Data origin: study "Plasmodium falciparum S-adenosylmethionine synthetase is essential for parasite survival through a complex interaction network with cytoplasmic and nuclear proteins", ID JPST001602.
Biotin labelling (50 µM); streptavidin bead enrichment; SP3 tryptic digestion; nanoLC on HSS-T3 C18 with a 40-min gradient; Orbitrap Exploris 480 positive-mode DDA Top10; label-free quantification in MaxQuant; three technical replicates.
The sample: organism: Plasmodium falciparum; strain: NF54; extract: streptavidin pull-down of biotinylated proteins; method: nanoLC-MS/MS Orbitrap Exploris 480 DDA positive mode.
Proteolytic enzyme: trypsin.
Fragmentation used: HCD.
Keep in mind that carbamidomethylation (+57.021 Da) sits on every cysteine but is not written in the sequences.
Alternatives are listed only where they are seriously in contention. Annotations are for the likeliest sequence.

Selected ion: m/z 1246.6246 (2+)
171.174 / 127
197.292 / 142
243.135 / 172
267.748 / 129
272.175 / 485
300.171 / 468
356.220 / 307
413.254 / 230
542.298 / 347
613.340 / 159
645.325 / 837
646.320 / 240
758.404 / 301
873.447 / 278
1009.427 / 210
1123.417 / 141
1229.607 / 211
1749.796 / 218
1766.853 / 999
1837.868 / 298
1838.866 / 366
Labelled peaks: y6 = 645.325, y7 +L = 758.404, y8 +D = 873.447, y11 +NLE = 1229.607, y15 = 1766.853, y16 +A = 1837.868, b2 +WL = 300.171, b3 +L = 413.254, b4 +E = 542.298, y15-NH3 = 1749.796, a2 = 272.175, int LE = 243.135, int LLE = 356.220, y16 M+1 = 1838.866
Candidate peptides:
1. WLLEIAPNYYNLEDLPNSEAK [fairly confident]
Chemical formula: C115H170N26O36
Explained intensity: 83%
Bond coverage: 9 of 20
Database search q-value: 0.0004